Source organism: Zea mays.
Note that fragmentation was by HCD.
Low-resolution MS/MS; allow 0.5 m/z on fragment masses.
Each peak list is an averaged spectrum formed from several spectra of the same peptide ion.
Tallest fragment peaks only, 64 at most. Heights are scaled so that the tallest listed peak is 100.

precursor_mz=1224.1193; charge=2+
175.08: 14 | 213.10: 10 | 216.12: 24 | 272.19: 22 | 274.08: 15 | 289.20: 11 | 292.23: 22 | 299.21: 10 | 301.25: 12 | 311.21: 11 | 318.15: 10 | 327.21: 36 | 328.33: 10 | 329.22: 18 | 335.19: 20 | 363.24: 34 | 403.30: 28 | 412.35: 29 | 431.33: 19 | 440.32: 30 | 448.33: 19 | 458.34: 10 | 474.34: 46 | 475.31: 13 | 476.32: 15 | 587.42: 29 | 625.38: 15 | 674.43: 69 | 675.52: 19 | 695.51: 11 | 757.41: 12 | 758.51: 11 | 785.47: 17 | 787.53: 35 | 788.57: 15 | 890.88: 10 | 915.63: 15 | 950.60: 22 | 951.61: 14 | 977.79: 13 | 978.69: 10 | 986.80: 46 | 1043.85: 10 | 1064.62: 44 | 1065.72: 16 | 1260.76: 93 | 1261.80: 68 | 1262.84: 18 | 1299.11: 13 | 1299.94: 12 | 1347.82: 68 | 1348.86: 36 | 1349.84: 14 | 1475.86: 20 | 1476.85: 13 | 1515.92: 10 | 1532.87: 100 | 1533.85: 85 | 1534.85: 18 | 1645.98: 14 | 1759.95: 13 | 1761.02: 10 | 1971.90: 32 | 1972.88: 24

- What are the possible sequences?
  FSGALPDNIGQSPVNYLSLANNR
Confidence: 99%

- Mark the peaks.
  175.08 (y1), 272.19 (y2-NH3), 274.08 (b3-H2O), 289.20 (y2), 292.23 (b3), 335.19 (a4), 363.24 (b4), 403.30 (y3), 448.33 (a5), 458.34 (b5-H2O), 474.34 (y4), 475.31 (y4+i), 476.32 (b5), 587.42 (y5), 674.43 (y6), 675.52 (y6+i), 785.47 (b8-NH3), 787.53 (y7), 788.57 (y7+i), 915.63 (b9), 950.60 (y8), 951.61 (y8+i), 977.79 (y18-H2O^2), 986.80 (y18^2), 1064.62 (y9), 1065.72 (y9+i), 1260.76 (y11), 1261.80 (y11+i), 1347.82 (y12), 1348.86 (y12+i), 1475.86 (y13), 1476.85 (y13+i), 1515.92 (y14-NH3), 1532.87 (y14), 1533.85 (y14+i), 1645.98 (y15), 1759.95 (y16), 1761.02 (y16+i), 1971.90 (y18), 1972.88 (y18+i)

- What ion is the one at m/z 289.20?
  The peak at m/z 289.20 is assigned to y2, which represents the last 2 residues (NR), charge 1+.

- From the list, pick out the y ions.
  y1, y2, y3, y4, y5, y6, y7, y8, y9, y11, y12, y13, y14, y15, y16 and y18.